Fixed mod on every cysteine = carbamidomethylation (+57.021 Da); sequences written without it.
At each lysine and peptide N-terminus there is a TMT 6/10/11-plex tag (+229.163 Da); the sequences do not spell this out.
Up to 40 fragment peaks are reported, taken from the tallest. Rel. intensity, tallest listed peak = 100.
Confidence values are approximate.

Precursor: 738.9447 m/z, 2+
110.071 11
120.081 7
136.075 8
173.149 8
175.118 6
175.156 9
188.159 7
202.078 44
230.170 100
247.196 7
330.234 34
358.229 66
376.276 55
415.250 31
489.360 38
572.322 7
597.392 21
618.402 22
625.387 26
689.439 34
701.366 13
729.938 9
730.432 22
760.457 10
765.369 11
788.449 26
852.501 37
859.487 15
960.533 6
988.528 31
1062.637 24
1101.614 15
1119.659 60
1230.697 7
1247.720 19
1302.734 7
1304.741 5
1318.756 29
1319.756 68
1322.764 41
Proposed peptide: QGPIYAELK
Estimated probability: 0.99
Alternative assignments: n/a
Mods: only the fixed ones; Molecular formula: C63[13C]8H115N13[15N]2O18; Calculated mass: 1475.8754 Da; Matched intensity: 69%; Bond coverage: 7 of 8; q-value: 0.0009; Order not fixed by the main ion series: P3-I4
Fragment matches:
110.071 11 none
120.081 7 none
136.075 8 imm Y
173.149 8 none
175.118 6 none
175.156 9 none
188.159 7 none
202.078 44 none
230.170 100 intact tag
247.196 7 none
330.234 34 a1
358.229 66 b1
376.276 55 y1
415.250 31 b2
489.360 38 y2
572.322 7 none
597.392 21 a4
618.402 22 y3
625.387 26 b4
689.439 34 y4
701.366 13 none
729.938 9 precursor-H2O(2+)
730.432 22 precursor-NH3(2+)
760.457 10 a5
765.369 11 none
788.449 26 b5
852.501 37 y5
859.487 15 b6
960.533 6 a7
988.528 31 b7
1062.637 24 y7
1101.614 15 b8
1119.659 60 y8
1230.697 7 none
1247.720 19 none
1302.734 7 none
1304.741 5 none
1318.756 29 none
1319.756 68 none
1322.764 41 none

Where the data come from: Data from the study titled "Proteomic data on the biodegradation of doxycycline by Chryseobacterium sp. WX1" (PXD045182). This one is from Chryseobacterium sp. P567. The sample: strain: WX1; material: cells; time: 24 h; medium: doxycycline degradation medium. The protein sample was treated with trypsin for digestion. These are HCD spectra acquired on Orbitrap Exploris 480.